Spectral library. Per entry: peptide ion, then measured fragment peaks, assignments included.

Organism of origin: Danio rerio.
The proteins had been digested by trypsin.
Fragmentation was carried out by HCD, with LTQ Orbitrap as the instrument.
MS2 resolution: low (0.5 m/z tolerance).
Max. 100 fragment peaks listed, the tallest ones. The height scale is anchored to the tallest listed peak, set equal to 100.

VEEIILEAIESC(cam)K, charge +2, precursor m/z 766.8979
136.1 17
147.1 10 [y1]
165.2 8
182.2 20
183.2 8
199.2 9
201.2 34 [a2]
215.2 14
227.2 8
229.1 61 [b2]
243.1 15
259.1 13
307.1 9 [y2]
356.1 18
358.2 73 [b3]
359.1 14 [b3 isotope]
372.2 16
394.1 30 [y3]
427.3 7
443.3 19 [a4]
467.3 6
471.3 34 [b4]
472.2 8 [b4 isotope]
485.3 15
505.2 7 [y4-H2O]
523.2 21 [y4]
524.2 9 [y4 isotope]
556.3 7 [a5]
584.4 15 [b5]
598.4 6
605.5 5
636.2 21 [y5]
637.3 6 [y5 isotope]
660.0 6
669.4 5 [a6]
685.4 9
707.3 37 [y6]
708.3 10 [y6 isotope]
785.5 7
818.3 7 [y7-H2O]
826.1 5
836.3 52 [y7]
837.3 15 [y7 isotope]
853.5 5
899.6 6
928.1 12
949.4 100 [y8]
950.4 29 [y8 isotope]
971.3 6
977.6 10
995.2 6
1002.6 3
1012.5 3
1062.5 88 [y9]
1063.5 35 [y9 isotope]
1090.6 4
1092.4 3
1107.6 3
1109.5 7
1175.6 26 [y10]
1176.6 16 [y10 isotope]
1192.6 8
1193.5 3
1203.5 2
1210.6 3
1211.4 2
1214.0 2
1244.0 2
1287.7 2 [y11-NH3]
1303.4 1
1304.6 21 [y11]
1305.7 15 [y11 isotope]
1317.6 2
1318.6 2
1321.0 1
1415.7 3 [y12-H2O]
1433.7 3 [y12]
1438.7 1
1454.4 1
1471.4 1
1487.1 1
Confidence in the match: secure

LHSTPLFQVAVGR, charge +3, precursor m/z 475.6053
120.2 39 [imm F]
123.2 13
129.1 13
165.1 11
175.2 16 [y1]
193.1 9
202.1 12
215.2 16
232.1 11 [y2]
251.1 24 [b2]
276.1 23
284.9 10
306.3 25
331.2 27 [y3]
334.9 33
375.8 11
384.9 21
398.5 17
402.3 87 [y4]
403.3 20 [y4 isotope]
421.2 25 [b4-H2O]
439.2 28 [b4]
501.3 100 [y5]
502.3 18 [y5 isotope]
534.4 9
536.3 13 [b5]
576.3 12
585.3 12
612.3 22 [y6-NH3]
613.4 18
629.4 39 [y6]
631.4 14
649.3 46 [b6]
650.3 21 [b6 isotope]
736.6 6
741.4 9
768.4 6 [a7]
776.4 20 [y7]
777.4 6 [y7 isotope]
796.3 17
817.7 2
836.5 2
837.3 6
868.5 3
880.5 3
889.5 3 [y8]
906.6 5 [b8-H2O]
907.5 3
924.5 19 [b8]
925.5 7 [b8 isotope]
972.6 2
977.4 2
1023.7 1 [b9]
1037.0 1
1068.6 2
1069.6 2
1094.7 3 [b10]
Confidence in the match: secure